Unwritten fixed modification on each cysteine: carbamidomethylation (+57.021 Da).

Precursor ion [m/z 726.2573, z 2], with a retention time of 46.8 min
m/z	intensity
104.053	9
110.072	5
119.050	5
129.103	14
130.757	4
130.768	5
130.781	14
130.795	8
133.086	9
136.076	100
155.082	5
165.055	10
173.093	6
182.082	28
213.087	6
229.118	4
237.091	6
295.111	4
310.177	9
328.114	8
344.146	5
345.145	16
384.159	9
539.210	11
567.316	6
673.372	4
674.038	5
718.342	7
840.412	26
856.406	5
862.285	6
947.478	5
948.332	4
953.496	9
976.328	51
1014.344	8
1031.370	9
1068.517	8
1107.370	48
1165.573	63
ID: DSDYHDENMYY (prob. 0.90)
Mods: none | Molecular formula: C62H78N14O25S | Monoisotopic mass: 1450.4983 Da | Protein's organism: Homo sapiens | Measured neutral mass: 1450.500 Da | Residues whose order the peaks leave open: D1-E7
Fragment ions:
  104.053 Imm-M
  110.072 Imm-H
  136.076 Imm-Y
  182.082 y1
  295.111 int(MY)
  345.145 y2
  862.285 b7
  948.332 a8
  976.328 b8
  1107.370 b9

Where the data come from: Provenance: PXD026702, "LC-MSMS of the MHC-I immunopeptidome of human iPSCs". The analysed material came from Homo sapiens. The study profiles MHC class I-presented peptides of human induced pluripotent stem cells to find pluripotency-associated peptides that could serve as shared tumor-specific antigens. Three iPSC lines were analysed either untreated or after interferon gamma treatment to raise MHC-I levels, each in two technical injections. No enzymatic digestion preceded the measurement of these peptides. Data were collected on Q Exactive HF.